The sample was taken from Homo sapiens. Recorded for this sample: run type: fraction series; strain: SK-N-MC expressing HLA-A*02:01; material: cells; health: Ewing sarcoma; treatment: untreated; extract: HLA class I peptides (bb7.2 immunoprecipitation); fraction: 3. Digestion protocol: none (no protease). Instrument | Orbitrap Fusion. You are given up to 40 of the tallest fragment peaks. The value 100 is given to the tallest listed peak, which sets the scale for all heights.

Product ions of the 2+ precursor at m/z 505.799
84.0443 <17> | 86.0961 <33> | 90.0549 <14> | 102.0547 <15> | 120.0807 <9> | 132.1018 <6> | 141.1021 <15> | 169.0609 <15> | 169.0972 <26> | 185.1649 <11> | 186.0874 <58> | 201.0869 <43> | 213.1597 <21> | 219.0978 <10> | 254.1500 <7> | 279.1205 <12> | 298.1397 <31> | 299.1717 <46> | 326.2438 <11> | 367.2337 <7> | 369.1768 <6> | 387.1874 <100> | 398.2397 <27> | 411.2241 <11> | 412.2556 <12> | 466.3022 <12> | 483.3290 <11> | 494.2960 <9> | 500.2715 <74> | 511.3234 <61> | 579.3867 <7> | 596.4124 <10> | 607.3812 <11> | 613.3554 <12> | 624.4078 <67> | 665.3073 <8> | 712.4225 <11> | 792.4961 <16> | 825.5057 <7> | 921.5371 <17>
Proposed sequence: GQIVLLPAEA
Chance of being right: 0.99
Elemental formula: C46H79N11O14 | Theoretical neutral mass: 1009.5808 Da | Matched intensity: 91% | Bond coverage: 7 of 9 | Protein match: Matrilin-2 (MATN2, O00339) | Location: 14-23 | Organism: Homo sapiens
Peak annotations: 90.0549: y1; 219.0978: y2; 387.1874: y4; 500.2715: y5; 613.3554: y6; 712.4225: y7; 825.5057: y8; 186.0874: b2; 299.1717: b3; 398.2397: b4; 511.3234: b5; 624.4078: b6; 792.4961: b8; 921.5371: b9; 201.0869: y2-H2O; 369.1768: y4-H2O; 169.0609: b2-NH3; 494.2960: b5-NH3; 607.3812: b6-NH3; 483.3290: a5; 596.4124: a6; 141.1021: internal-PA-CO; 169.0972: internal-PA; 185.1649: internal-IV-CO; 213.1597: internal-IV; 298.1397: internal-PAE; 326.2438: internal-IVL; 411.2241: internal-LPAE; 84.0443: imm. E-H2O; 86.0961: imm. L/I; 102.0547: imm. E